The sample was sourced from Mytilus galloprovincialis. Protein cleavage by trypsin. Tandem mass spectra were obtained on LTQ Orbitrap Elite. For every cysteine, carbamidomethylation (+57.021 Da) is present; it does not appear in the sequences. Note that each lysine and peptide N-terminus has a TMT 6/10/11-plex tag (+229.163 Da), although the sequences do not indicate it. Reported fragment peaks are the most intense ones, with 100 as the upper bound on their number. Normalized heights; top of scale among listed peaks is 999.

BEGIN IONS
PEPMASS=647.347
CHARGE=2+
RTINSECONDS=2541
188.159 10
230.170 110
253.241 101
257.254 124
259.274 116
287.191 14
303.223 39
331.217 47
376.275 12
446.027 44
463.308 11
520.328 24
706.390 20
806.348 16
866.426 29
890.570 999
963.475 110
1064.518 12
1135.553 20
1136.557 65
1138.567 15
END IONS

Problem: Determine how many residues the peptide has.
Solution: The peptide has 8 residues.

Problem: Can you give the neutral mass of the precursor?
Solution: 1292.679 Da, where the mass equals 2 times (m/z − 1.00728).

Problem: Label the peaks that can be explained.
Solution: 376.28 = y1, 463.31 = y2, 520.33 = y3, 706.39 = y5, 866.43 = y6, 963.48 = y7, 331.22 = b1, 303.22 = a1, 230.17 = cleaved tag

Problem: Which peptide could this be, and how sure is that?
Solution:
- TPCGEGSK (near certain)

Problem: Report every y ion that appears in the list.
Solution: y1, y2, y3, y5, y6 and y7.

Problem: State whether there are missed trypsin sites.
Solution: It has none.